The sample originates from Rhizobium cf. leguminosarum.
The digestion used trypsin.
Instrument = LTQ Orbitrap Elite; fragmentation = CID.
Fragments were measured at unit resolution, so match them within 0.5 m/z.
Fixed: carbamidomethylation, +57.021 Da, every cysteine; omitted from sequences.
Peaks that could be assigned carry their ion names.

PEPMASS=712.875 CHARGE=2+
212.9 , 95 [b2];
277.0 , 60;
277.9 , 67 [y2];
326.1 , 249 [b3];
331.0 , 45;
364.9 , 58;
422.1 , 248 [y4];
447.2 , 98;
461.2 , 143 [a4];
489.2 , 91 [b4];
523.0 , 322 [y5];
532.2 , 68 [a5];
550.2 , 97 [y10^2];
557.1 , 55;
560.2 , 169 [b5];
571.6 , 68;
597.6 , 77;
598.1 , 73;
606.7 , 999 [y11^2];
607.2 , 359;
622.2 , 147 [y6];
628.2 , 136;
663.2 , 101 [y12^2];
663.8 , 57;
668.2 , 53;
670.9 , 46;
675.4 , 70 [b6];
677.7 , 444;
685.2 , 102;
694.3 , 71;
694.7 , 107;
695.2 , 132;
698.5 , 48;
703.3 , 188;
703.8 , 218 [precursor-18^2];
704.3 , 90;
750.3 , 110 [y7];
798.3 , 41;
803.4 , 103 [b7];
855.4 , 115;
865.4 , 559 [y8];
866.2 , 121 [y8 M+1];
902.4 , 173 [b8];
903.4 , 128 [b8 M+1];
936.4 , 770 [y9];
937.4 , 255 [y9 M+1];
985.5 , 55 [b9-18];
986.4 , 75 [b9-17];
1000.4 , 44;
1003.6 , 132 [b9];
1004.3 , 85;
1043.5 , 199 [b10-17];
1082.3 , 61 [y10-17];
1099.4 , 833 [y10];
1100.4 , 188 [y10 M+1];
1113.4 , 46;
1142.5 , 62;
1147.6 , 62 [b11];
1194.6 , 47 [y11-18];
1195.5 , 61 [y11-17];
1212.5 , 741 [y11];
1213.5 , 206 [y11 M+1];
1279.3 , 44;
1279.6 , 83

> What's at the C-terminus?
Lysine, written K.

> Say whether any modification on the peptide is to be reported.
Nope.

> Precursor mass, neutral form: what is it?
The expression (m/z − 1.00728) × 2 evaluates to 1423.735 Da.

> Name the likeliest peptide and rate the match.
VILYADQVTGSMK (prob. 0.99)

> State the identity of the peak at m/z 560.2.
m/z 560.2, ion b5, the first 5 residues (VILYA), charge 1+.